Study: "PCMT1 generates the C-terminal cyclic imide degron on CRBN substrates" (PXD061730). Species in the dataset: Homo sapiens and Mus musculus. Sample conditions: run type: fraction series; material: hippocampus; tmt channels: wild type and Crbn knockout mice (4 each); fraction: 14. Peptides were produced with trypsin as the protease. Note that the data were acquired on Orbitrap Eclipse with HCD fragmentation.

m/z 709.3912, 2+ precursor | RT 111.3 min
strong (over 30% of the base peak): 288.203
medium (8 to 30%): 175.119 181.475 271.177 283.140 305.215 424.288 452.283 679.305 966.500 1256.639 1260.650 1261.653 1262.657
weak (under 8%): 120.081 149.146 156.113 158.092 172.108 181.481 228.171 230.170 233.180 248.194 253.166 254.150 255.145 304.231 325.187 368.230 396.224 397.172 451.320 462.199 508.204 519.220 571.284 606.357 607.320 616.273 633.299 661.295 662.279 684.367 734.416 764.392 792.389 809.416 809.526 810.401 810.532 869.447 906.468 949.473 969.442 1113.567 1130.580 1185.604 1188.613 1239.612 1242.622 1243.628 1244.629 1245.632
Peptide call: (+304.21)-LMGQMHQLR (confidence 0.95)
Chemical formula: C54[13C]7H105N17[15N]2O15S2 | Calculated monoisotopic mass: 1416.7655 Da | Precursor error: +1.7 ppm | Intensity explained: 37% | Bond coverage: 5 of 8 | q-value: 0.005 | Protein match: Golgin subfamily A member 5 (Golga5, Q9QYE6) | Position in protein: 483-491 | Species: Mus musculus | Neutral mass: 1416.768 Da
Assigned peaks: 158.092 is y1-NH3, 175.119 is y1, 271.177 is y2-NH3, 288.203 is y2, 305.215 is cleaved tag, 606.357 is b3, 684.367 is y5, 734.416 is b4, 869.447 is y7, 1113.567 is b7-NH3, 1130.580 is b7